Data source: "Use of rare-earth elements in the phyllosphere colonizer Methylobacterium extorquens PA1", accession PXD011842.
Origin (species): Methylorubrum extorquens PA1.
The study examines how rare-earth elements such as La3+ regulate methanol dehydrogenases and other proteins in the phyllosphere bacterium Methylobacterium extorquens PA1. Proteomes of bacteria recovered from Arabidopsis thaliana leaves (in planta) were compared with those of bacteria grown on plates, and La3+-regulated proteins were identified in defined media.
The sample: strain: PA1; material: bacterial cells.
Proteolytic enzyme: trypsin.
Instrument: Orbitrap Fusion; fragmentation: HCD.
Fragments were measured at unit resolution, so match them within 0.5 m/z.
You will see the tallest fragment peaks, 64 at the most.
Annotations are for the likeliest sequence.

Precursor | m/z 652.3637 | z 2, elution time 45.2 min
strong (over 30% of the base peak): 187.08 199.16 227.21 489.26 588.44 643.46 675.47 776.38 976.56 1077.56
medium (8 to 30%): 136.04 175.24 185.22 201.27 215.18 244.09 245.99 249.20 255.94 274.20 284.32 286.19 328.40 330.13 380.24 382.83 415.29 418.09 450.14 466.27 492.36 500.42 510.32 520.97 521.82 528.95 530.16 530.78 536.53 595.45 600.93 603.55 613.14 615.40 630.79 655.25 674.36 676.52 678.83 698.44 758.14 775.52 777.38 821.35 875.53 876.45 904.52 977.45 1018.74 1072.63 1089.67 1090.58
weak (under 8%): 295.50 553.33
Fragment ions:
175.24 → y1 +R
489.26 → y4 +ANE
588.44 → y5 +V
675.47 → y6 +S
776.38 → y7 +T
875.53 → y8 +V
976.56 → y9 +T
1077.56 → y10 +T
227.21 → b2 +LL
328.40 → b3 +T
286.19 → y2-18
510.32 → b5-18
698.44 → b7-18
199.16 → a2
500.42 → a5
643.46 → precursor-18(2+)
676.52 → y6 M+1
777.38 → y7 M+1
876.45 → y8 M+1
977.45 → y9 M+1
Proposed peptides:
1. LLTTVTSVANER 0.99
Precursor mass error: -1.1 ppm; Backbone bonds with an ion: 8 of 11; Neutral mass: 1302.713 Da